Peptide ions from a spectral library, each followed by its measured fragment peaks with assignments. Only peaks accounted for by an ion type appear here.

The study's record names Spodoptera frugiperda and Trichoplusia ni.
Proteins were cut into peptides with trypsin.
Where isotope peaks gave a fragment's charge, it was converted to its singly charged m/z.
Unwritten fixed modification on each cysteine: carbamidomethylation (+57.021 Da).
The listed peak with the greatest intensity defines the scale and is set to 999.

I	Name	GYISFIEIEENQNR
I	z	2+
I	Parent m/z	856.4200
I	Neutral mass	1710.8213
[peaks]
m/z 120.081 (882) Imm-F
m/z 136.076 (314) Imm-Y
m/z 175.119 (260) y1
m/z 193.097 (335) a2
m/z 201.124 (157) int. IS
m/z 221.092 (291) b2
m/z 233.165 (917) int. FI-CO
m/z 243.134 (125) int. IE
m/z 261.160 (999) int. FI
m/z 334.176 (117) b3
m/z 403.201 (156) b4-H2O
m/z 660.307 (279) y5
m/z 789.348 (357) y6
m/z 902.432 (397) y7
m/z 1013.457 (154) y8-H2O
m/z 1031.476 (619) y8
m/z 1144.561 (463) y9
m/z 1291.625 (308) y10
m/z 1378.661 (341) y11
Confidence: 99%

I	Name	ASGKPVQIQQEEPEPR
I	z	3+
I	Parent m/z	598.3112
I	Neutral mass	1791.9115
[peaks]
m/z 131.082 (136) a2
m/z 159.077 (166) b2
m/z 169.133 (116) int. PV-CO
m/z 175.119 (271) y1
m/z 186.124 (185) int. GK
m/z 197.128 (139) int. PV
m/z 227.102 (91) int. EP
m/z 242.150 (93) int. QI
m/z 249.637 (105) y4++
m/z 255.145 (210) y2-NH3
m/z 272.172 (999) y2
m/z 326.182 (82) b4-H2O
m/z 438.272 (85) int. PVQI
m/z 498.267 (830) y4
m/z 540.315 (137) b6
m/z 609.295 (85) y5-H2O
m/z 627.309 (273) y5
m/z 651.349 (80) b7-NH3
m/z 668.371 (553) b7
m/z 756.352 (328) y6
m/z 781.459 (187) b8
m/z 866.399 (113) y7-H2O
m/z 867.388 (171) y7-NH3
m/z 884.411 (411) y7
m/z 995.444 (177) y8-NH3
m/z 1012.469 (160) y8
Confidence: 99%